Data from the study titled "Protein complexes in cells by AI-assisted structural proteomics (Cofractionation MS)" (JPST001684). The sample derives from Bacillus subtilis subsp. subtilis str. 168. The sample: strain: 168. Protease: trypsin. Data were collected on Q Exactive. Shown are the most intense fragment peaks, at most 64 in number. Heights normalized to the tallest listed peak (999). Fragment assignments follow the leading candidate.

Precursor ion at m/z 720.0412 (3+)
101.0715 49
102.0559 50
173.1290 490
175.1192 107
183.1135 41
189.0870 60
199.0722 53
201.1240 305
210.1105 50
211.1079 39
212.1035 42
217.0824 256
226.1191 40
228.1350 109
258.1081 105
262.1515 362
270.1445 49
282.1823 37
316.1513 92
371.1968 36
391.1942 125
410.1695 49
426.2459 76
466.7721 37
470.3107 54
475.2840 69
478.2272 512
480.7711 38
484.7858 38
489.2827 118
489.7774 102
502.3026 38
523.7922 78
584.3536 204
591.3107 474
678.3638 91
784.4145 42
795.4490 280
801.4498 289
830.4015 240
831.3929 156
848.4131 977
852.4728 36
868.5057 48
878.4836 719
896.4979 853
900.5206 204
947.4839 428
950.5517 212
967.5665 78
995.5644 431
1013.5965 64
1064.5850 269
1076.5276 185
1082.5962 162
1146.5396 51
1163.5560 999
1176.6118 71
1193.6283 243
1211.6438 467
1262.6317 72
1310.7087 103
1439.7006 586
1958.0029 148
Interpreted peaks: 101.0715 = imm. Q, 102.0559 = imm. E, 173.1290 = a2, 175.1192 = y1, 183.1135 = b2-H2O, 189.0870 = internal SE-CO, 199.0722 = internal SE-H2O, 201.1240 = b2, 212.1035 = internal NP, 217.0824 = internal SE, 228.1350 = internal VQ, 258.1081 = internal QE, 262.1515 = y2, 316.1513 = internal VSE, 371.1968 = internal QEL, 391.1942 = y3, 470.3107 = b4, 478.2272 = y4, 489.2827 = b9-H2O++, 489.7774 = b9-NH3++, 584.3536 = b5, 591.3107 = y5, 784.4145 = b14++, 795.4490 = b7, 830.4015 = y7-H2O, 831.3929 = y7-NH3, 848.4131 = y7, 868.5057 = a8, 878.4836 = b8-H2O, 896.4979 = b8, 947.4839 = y8, 967.5665 = a9, 995.5644 = b9, 1064.5850 = b10-H2O, 1076.5276 = y9, 1082.5962 = b10, 1146.5396 = y10-NH3, 1163.5560 = y10, 1193.6283 = b11-H2O, 1211.6438 = b11, 1262.6317 = y11, 1310.7087 = b12, 1958.0029 = y17
Sequence: SLLRNPNTVSEVQELSESR - confident
Elemental formula: C89H152N28O34
Calculated monoisotopic mass: 2157.1026 Da
Mass error: -0.4 ppm
Bonds covered: 14 of 18
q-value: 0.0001
Order taken from the database: S1-L2, L3-R4, P6-N7, Q13-E14